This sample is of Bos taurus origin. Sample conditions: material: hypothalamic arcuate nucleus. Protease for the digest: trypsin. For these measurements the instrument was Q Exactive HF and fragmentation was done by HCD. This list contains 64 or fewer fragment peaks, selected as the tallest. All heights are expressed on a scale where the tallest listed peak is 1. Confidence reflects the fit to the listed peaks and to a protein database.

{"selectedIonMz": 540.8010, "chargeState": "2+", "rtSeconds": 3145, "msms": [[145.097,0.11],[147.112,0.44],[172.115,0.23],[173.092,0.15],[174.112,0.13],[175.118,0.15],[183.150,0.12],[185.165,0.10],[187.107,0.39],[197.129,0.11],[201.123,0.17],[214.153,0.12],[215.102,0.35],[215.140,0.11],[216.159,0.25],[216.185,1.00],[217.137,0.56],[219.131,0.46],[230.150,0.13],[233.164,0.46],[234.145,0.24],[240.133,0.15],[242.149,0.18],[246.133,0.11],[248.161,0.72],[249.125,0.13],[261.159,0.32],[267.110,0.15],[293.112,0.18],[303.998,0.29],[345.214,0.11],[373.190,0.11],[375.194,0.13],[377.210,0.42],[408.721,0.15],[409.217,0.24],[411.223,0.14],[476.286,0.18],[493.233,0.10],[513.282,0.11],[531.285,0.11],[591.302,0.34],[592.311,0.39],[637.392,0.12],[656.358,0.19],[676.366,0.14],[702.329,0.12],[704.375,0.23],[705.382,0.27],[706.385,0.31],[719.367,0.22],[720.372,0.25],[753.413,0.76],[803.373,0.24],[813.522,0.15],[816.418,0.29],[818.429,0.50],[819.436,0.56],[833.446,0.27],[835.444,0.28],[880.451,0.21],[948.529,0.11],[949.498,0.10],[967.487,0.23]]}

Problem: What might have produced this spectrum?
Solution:
- DVLPPVDPTK, probability 99%

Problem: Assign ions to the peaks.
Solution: 753.413 is y7 | 248.161 is y2 | 147.112 is y1 | 377.210 is y7 2+ | 187.107 is a2 | 215.102 is b2 | 833.446 is b8 | 656.358 is y6 | 230.150 is y2-H2O | 948.529 is y9-NH3 | 345.214 is y3

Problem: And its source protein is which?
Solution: Protein FAM177A1 (FAM177A1, A6QLZ5), residues 82 to 91 (not unique: other genes encoding it, 1).

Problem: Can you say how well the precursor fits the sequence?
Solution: The calculated m/z equals 540.8004; accordingly, the error equals +1.1 ppm.

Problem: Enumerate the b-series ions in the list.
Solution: b2 and b8.

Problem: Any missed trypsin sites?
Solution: Zero.